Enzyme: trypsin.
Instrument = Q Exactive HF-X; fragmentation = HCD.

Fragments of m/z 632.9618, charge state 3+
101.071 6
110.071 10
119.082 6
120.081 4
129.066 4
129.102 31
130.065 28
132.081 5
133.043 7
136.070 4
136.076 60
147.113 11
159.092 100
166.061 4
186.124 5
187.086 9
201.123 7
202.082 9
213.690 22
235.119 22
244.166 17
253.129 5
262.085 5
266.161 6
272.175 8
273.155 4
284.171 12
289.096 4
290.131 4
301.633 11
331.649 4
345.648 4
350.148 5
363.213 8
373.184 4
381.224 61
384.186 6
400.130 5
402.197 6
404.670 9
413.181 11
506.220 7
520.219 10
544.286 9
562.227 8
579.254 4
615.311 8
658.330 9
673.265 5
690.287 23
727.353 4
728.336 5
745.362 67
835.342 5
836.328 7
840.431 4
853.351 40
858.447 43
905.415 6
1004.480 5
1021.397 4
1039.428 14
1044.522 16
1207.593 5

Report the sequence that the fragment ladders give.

Since the precursor at m/z 632.9618 has charge 3+, its neutral mass is 1895.864 Da.

Beginning at water plus a proton (19.018), read the y ions from the C-terminus:
y1 147.113: +128.095 = K
y2 284.171: +137.058 = H
y3 381.224: +97.053 = P
y4 544.286: +163.062 = Y
y5 658.330: +114.044 = N
y6 745.362: +87.032 = S
y7 858.447: +113.085 = L/I
y8 1044.522: +186.075 = W
y9 1207.593: +163.071 = Y
Subtract the last y ion from the whole peptide (MH+): 689.28 = a stretch of undetermined residues

b ions: N-terminus first, starting mass one proton (1.007):
b ion 273.155: +272.148 = a stretch of undetermined residues
b ion 402.197: +129.042 = E
b ion 562.227: +160.030 = C(+57.02)
b ion 690.287: +128.060 = Q
b ion 853.351: +163.064 = Y
b ion 1039.428: +186.077 = W

Putting the steps together: {272.148}EC(cam)QYWLSNYPHK. This is not a full sequence. L stands for leucine or isoleucine, which have the same mass.

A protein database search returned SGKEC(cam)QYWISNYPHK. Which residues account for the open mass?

- SGK: calculated 272.148, observed 272.148
Peptide mass: 1895.862 Da (calculated).

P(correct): 0.99
Interpreted peaks: {"imm W": 159.092, "y6": 745.362, "y3": 381.224, "imm Y": 136.076, "y7": 858.447, "b7": 853.351, "y1-H2O": 129.102, "b6": 690.287, "PH internal": 235.119, "y8": 1044.522, "b8": 1039.428, "y2": 284.171, "y1": 147.113, "b8++": 520.219, "imm H": 110.071, "y4": 544.286, "y5": 658.330, "SN internal": 202.082, "y3-H2O": 363.213, "b5": 562.227, "b7-NH3": 836.328, "IS internal": 201.123, "imm C(cam)": 133.043, "y2-H2O": 266.161, "b4": 402.197, "imm Q": 101.071, "b4-H2O": 384.186, "y14++": 905.415, "YW internal": 350.148, "GK internal": 186.124, "b6-NH3": 673.265, "y6-NH3": 728.336, "b7-H2O": 835.342, "y9": 1207.593, "y7-H2O": 840.431, "C(cam)Q internal": 289.096, "b3": 273.155, "y6++": 373.184, "b6++": 345.648, "y6-H2O": 727.353}